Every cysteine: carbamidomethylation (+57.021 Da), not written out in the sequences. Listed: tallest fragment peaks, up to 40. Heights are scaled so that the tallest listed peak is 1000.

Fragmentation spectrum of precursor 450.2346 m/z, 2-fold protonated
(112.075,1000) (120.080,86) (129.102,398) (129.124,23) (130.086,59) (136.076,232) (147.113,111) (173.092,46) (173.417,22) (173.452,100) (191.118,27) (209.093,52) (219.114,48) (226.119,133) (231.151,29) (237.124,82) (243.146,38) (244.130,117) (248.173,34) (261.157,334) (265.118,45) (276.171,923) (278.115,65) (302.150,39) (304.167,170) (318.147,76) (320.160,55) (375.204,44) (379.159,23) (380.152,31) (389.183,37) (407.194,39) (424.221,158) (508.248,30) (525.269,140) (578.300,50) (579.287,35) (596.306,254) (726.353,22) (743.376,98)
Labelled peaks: 120.080 is imm. F, 129.102 is a1+, 130.086 is y1-NH3+, 136.076 is imm. Y, 147.113 is y1+, 173.092 is AT internal, 191.118 is FA-CO internal, 219.114 is FA internal, 237.124 is TY-CO internal, 243.146 is y2-H2O+, 244.130 is y2-NH3+, 261.157 is y2+, 265.118 is TY internal, 276.171 is a2+, 278.115 is YN internal, 304.167 is b2+, 320.160 is b5++, 375.204 is b3+, 379.159 is TYN internal, 407.194 is y3-NH3+, 424.221 is y3+, 525.269 is y4+, 578.300 is y5-H2O+, 596.306 is y5+, 726.353 is y6-NH3+, 743.376 is y6+
Best match: K[Formyl]FATYNK (confidence 85%) or anything else (confidence 15%)
Chemical formula: C42H62N10O12; Bonds covered: 6 of 6; Protein match: Major outer membrane protein (HMPREF0397_1003, D5RCR8); Precursor neutral mass: 898.455 Da

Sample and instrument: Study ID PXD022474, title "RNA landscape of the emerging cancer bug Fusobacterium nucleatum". Origin (species): Fusobacterium nucleatum subsp. nucleatum ATCC 23726. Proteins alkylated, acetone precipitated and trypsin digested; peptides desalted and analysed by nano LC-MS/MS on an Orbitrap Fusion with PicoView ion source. Recorded for this sample: strain: ATCC 23726. Digest: trypsin. Fragmentation by HCD; spectra measured on Orbitrap Fusion.